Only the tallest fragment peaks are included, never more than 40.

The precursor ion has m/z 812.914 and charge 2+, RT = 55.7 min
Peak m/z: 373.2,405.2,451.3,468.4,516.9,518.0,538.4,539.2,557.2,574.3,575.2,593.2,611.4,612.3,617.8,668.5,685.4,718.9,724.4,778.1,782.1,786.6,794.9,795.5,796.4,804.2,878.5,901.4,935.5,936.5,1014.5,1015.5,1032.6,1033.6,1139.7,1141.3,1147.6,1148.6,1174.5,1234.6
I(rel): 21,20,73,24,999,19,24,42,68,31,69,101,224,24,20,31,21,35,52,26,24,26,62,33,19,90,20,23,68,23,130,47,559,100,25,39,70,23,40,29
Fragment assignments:
m/z 451.3: y1
m/z 611.4: y2
m/z 724.4: y3
m/z 935.5: y5
m/z 1032.6: y6
m/z 516.9: y6++
m/z 1147.6: y7
m/z 574.3: y7++
m/z 1234.6: y8
m/z 668.5: y9++
m/z 718.9: y10++
m/z 593.2: b6
m/z 901.4: b9
m/z 1014.5: b10
m/z 1174.5: b11
m/z 373.2: b4-H2O
m/z 575.2: b6-H2O
m/z 804.2: p-H2O++
m/z 612.3: y2 iso1
m/z 936.5: y5 iso1
m/z 1033.6: y6 iso1
m/z 1148.6: y7 iso1
Suggested sequence: STTTSDPPNIC(cam)K(tmtpro) (0.99)
Mods: carbamidomethylation on C11 and a TMTpro tag on K12
Molecular formula: C61[13C]7H114N16[15N]2O25S
Theoretical neutral mass: 1623.8099 Da
Bonds covered: 9 of 11
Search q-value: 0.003
Organism: Homo sapiens
Order taken from the database: S1-T2, P8-N9

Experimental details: The specimen is from Homo sapiens. The study asks which host proteins associate with Zika virus subgenomic flaviviral RNA (sfRNA) during infection. HEK293 cells expressing a BoxB-tagged sfRNA or a control RNA motif together with the BASU biotin ligase were infected with Zika virus or mock-infected, and biotinylated proteins were captured on streptavidin and quantified by isobaric-labelled LC-MS/MS. The sample: strain: HEK293; material: streptavidin pulldown of cell lysate; extract: biotinylated proteins (BASU proximity labelling, streptavidin enrichment); mixed conditions: ZIKV sfRNA-BoxB or control RNA motif, Zika virus or mock infection. Digestion enzyme: trypsin. Instrument used: Q Exactive HF. Fragmentation used: CID. Fragment masses are of low resolution, good to about 0.5 m/z.